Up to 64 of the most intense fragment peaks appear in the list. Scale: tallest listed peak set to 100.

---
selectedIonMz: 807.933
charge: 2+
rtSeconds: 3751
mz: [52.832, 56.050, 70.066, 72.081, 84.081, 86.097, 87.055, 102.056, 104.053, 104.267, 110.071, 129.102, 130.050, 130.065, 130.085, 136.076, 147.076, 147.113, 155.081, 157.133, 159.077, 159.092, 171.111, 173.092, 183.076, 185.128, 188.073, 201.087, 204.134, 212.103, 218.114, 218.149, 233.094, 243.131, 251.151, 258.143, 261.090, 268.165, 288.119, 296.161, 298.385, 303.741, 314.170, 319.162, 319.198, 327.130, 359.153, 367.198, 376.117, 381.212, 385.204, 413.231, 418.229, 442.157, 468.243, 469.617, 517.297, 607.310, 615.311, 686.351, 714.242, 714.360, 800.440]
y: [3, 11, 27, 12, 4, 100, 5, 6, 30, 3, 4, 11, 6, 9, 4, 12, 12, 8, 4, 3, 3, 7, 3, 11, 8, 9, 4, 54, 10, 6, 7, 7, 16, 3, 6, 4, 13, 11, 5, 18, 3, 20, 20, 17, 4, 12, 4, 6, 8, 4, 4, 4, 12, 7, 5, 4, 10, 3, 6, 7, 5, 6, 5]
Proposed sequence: EAIASGIEDIVVVDGK
P(correct): 99%
Also possible: n/a
Modified residues: none; Calculated mass: 1613.8512 Da; Bond coverage: 8 of 15; Precursor neutral mass: 1613.851 Da; Order taken from the database: E1-A2, S5-V11
Peak labels: y1 +K = 147.113; y2 +G = 204.134; y3 +D = 319.162; y4 +V = 418.229; y5 +V = 517.297; b2 +EA = 201.087; b3 +I = 314.170; b4 +A = 385.204; y1-H2O = 129.102; y1-NH3 = 130.085; b2-H2O = 183.076; b3-H2O = 296.161; b4-H2O = 367.198; a1 = 102.056; a2 = 173.092; int. AI-CO = 157.133; int. AS = 159.077; int. GI = 171.111; int. AI = 185.128; int. SGI = 258.143; V immonium = 72.081; K-NH3 immonium = 84.081; L/I immonium = 86.097

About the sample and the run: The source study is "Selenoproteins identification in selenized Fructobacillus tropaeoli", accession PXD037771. Source organism: Fructobacillus tropaeoli. Sample details: strain: CRL 2034; material: cell-free extract; medium: MRSf; time: 24 h growth; extract: size-exclusion chromatography selenium peak fraction, trypsin digest. Protein digestion was performed with trypsin. The measurements used Q Exactive HF as the mass spectrometer and HCD for fragmentation.